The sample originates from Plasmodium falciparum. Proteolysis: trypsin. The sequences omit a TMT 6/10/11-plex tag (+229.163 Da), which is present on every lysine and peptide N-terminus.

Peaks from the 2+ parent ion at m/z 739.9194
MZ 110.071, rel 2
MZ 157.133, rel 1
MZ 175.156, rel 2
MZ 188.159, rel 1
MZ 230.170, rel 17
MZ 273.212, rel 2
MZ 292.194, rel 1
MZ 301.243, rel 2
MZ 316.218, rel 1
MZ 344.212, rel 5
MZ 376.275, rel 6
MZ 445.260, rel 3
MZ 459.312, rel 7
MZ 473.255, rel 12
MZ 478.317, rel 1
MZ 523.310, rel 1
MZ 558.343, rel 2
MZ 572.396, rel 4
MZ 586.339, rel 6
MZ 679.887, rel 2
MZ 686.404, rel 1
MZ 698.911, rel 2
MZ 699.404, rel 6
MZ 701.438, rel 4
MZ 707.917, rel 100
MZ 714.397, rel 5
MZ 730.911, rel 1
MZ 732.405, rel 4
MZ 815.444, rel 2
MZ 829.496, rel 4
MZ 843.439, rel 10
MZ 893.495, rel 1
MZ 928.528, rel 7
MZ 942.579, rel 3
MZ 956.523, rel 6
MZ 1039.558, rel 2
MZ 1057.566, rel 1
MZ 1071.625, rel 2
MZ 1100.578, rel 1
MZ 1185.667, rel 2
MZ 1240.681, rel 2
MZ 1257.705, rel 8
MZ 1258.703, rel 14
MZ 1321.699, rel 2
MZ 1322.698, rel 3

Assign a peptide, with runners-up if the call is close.
NEIQEIM(+15.99)K 99%

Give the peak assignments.
230.170 -> intact tag | 316.218 -> a1 | 344.212 -> b1 | 376.275 -> y1 | 445.260 -> a2 | 459.312 -> y2-CH4SO | 473.255 -> b2 | 523.310 -> y2 | 558.343 -> a3 | 572.396 -> y3-CH4SO | 586.339 -> b3 | 686.404 -> a4 | 701.438 -> y4-CH4SO | 707.917 -> precursor-CH4SO++ | 714.397 -> b4 | 730.911 -> precursor-H2O++ | 815.444 -> a5 | 829.496 -> y5-CH4SO | 843.439 -> b5 | 893.495 -> y5 | 928.528 -> a6 | 942.579 -> y6-CH4SO | 956.523 -> b6 | 1039.558 -> b7-CH4SO | 1071.625 -> y7-CH4SO

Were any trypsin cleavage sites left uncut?
None.

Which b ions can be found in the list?
b1, b2, b3, b4, b5 and b6.